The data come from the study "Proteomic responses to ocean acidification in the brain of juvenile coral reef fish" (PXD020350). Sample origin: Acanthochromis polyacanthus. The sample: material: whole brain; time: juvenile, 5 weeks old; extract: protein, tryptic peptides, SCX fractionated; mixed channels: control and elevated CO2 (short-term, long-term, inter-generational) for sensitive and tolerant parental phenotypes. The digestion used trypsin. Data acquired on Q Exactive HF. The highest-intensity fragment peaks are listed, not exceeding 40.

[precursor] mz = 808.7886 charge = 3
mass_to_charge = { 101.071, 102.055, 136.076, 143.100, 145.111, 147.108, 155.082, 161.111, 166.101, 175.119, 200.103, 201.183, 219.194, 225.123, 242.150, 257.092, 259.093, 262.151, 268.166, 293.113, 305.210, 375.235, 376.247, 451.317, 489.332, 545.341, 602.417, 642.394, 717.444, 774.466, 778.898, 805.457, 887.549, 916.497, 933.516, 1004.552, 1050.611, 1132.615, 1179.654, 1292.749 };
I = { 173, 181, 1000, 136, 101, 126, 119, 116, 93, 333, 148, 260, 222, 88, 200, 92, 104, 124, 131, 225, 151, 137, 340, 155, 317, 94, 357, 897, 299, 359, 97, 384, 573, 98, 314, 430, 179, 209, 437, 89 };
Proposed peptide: [+304.2054]-ALLN[+0.9840]GLYELQAQYPGILSR
Confidence in the match: 99%
Other contenders: n/a
Mods: an iTRAQ 8-plex tag on the N-terminus and deamidation on N4 | Calculated monoisotopic mass: 2423.3367 Da | Precursor mass error: +3.0 ppm | Matched intensity: 83% | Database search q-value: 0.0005 | Source protein: 4-aminobutyrate aminotransferase, mitochondrial (A0A3Q1G5L0) | Residues: 390-408 | Observed mass: 2423.344 Da
Assigned peaks:
175.119: y1
262.151: y2
375.235: y3
545.341: y5
642.394: y6
805.457: y7
933.516: y8
1004.552: y9
1132.615: y10
376.247: b1
489.332: b2
602.417: b3
717.444: b4
774.466: b5
887.549: b6
1050.611: b7
1179.654: b8
1292.749: b9
155.082: internal PG
200.103: internal QA
242.150: internal LQ
268.166: internal PGI
293.113: internal YE
101.071: imm Q
102.055: imm E
136.076: imm Y
305.210: intact tag